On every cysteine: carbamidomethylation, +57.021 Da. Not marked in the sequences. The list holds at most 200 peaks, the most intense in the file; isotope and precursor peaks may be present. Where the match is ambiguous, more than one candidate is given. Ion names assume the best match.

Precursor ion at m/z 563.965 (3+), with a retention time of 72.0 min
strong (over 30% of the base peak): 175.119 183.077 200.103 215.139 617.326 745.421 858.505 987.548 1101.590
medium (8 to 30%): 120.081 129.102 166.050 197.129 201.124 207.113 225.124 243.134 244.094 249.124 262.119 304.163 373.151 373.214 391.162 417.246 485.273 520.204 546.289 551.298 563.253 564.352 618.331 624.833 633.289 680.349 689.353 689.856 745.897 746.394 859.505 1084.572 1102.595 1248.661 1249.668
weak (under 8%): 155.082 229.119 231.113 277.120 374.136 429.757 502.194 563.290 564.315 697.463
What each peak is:
175.12  y1+
304.16  y2+
417.25  y3+
546.29  y4+
617.33  y5+
745.42  y6+
373.21  y6++
858.51  y7+
429.76  y7++
987.55  y8+
1101.59  y9+
551.30  y9++
1248.66  y10+
624.83  y10++
689.35  y11++
745.90  y12++
200.10  b2+
485.27  y8-H2O++
1084.57  y9-NH3+
680.35  y11-H2O++
183.08  b2-NH3+
215.14  int(LE-CO)
225.12  int(LE-H2O)
243.13  int(LE)
244.09  int(NQ(+0.98))
249.12  int(EF-CO)
262.12  int(FN)
277.12  int(EF)
373.15  int(EFN-H2O)
391.16  int(EFN)
520.20  int(EFNQ(+0.98))
120.08  immonium F
618.33  y5+ 13C
689.86  y11++ 13C
746.39  y12++ 13C
859.51  y7+ 13C
1102.60  y9+ 13C
1249.67  y10+ 13C
Rank 1: AQLEFNQ(+0.98)IKAEIER, 90%; AQLEFN(+0.98)QIKAEIER, 10%
These differ only in where the modification sits.
PTMs: deamidation on Q7 | Calculated monoisotopic mass: 1688.8733 Da | Bonds covered: 12 of 13 | Precursor neutral mass: 1688.873 Da | Order not shown by the fragments: A1-Q2

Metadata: The sample is from Homo sapiens. Experimental condition: clinical group: histologically normal; time: fetal; material: heart; extract: basic reversed-phase peptide fractionation; method: basic reversed-phase fractionation, LTQ Orbitrap Elite; fraction: 19. Cleaved with trypsin. Peptides were fragmented with HCD.